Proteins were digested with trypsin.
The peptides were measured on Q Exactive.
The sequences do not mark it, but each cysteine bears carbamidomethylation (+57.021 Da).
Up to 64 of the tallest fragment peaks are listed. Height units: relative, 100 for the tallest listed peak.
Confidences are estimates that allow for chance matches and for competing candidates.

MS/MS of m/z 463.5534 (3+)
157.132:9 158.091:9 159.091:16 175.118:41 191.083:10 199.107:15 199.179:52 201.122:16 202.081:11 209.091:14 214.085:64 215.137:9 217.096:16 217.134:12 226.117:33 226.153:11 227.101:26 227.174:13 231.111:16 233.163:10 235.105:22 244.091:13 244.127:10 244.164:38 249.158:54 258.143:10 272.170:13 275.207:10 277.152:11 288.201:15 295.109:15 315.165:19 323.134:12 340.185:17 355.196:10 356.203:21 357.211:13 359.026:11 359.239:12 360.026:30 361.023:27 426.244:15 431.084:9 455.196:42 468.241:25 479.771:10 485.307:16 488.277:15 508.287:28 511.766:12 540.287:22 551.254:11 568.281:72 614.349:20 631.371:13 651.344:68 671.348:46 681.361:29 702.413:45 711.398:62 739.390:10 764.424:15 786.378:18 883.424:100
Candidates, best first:
1. FDDKPDYGYLR (high)
Modified residues: none
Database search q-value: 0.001
Fragment ions:
157.132 9 unknown
158.091 9 y_1-NH3
159.091 16 unknown
175.118 41 y_1
191.083 10 unknown
199.107 15 unknown
199.179 52 unknown
201.122 16 unknown
202.081 11 unknown
209.091 14 unknown
214.085 64 unknown
215.137 9 unknown
217.096 16 unknown
217.134 12 unknown
226.117 33 unknown
226.153 11 unknown
227.101 26 unknown
227.174 13 unknown
231.111 16 unknown
233.163 10 unknown
235.105 22 a_2
244.091 13 unknown
244.127 10 unknown
244.164 38 unknown
249.158 54 unknown
258.143 10 unknown
272.170 13 unknown
275.207 10 unknown
277.152 11 unknown
288.201 15 y_2
295.109 15 unknown
315.165 19 unknown
323.134 12 unknown
340.185 17 unknown
355.196 10 unknown
356.203 21 unknown
357.211 13 unknown
359.026 11 unknown
359.239 12 unknown
360.026 30 unknown
361.023 27 unknown
426.244 15 unknown
431.084 9 unknown
455.196 42 unknown
468.241 25 unknown
479.771 10 unknown
485.307 16 unknown
488.277 15 unknown
508.287 28 y_4
511.766 12 unknown
540.287 22 unknown
551.254 11 unknown
568.281 72 unknown
614.349 20 unknown
631.371 13 unknown
651.344 68 unknown
671.348 46 y_5
681.361 29 unknown
702.413 45 unknown
711.398 62 unknown
739.390 10 unknown
764.424 15 unknown
786.378 18 y_6
883.424 100 y_7